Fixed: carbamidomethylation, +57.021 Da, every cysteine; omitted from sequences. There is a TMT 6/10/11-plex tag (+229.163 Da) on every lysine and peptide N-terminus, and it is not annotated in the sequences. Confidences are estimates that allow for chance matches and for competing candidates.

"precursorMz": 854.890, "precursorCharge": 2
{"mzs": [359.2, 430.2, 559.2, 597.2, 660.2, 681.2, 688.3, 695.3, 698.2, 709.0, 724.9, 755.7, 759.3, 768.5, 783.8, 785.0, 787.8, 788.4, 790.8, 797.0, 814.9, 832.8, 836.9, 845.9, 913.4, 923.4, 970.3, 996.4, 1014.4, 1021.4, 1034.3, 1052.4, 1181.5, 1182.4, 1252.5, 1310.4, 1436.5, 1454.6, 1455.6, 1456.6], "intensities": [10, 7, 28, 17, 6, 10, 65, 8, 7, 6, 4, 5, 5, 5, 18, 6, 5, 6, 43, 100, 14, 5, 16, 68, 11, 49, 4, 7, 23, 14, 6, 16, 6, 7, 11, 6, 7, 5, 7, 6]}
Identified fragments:
y6	695.3
y9	1021.4
b1	359.2
b2	430.2
b3	559.2
b4	688.3
b6	913.4
b7	1014.4
b9	1182.4
b10	1310.4
y6-H3PO4	597.2
y7-H3PO4	698.2
y9-H3PO4	923.4
y10-H3PO4	1052.4
y11-H3PO4	1181.5
y12-H3PO4	1252.5
b7-H2O	996.4
b12-H3PO4	1436.5
a4	660.2
precursor-H2O(2+)	845.9
Top hit: EAEEPQTPAQGS(ph)R
Reliability: 0.99
Modified residues: phosphorylation on S12 | Elemental formula: C64[13C]4H111N19[15N]O29P | Monoisotopic mass: 1707.7668 Da | Organism: Homo sapiens | Measured neutral mass: 1707.765 Da

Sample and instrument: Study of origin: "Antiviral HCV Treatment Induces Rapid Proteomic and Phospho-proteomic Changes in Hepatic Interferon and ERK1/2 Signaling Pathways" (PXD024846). Organism: Homo sapiens. The study asks how the liver proteome and phosphoproteome change when chronic hepatitis C is treated with direct-acting antivirals. Paired liver biopsies from 8 patients, taken before and immediately after treatment, were TMT-labelled and analysed for global proteins and phosphopeptides. Sample conditions: material: liver biopsy; clinical group: chronic hepatitis C virus infection; treatment: before and after direct-acting antiviral therapy mixed in TMT plex. What were the spectra measured on? Orbitrap Fusion. Fragments were measured at unit resolution, so match them within 0.5 m/z.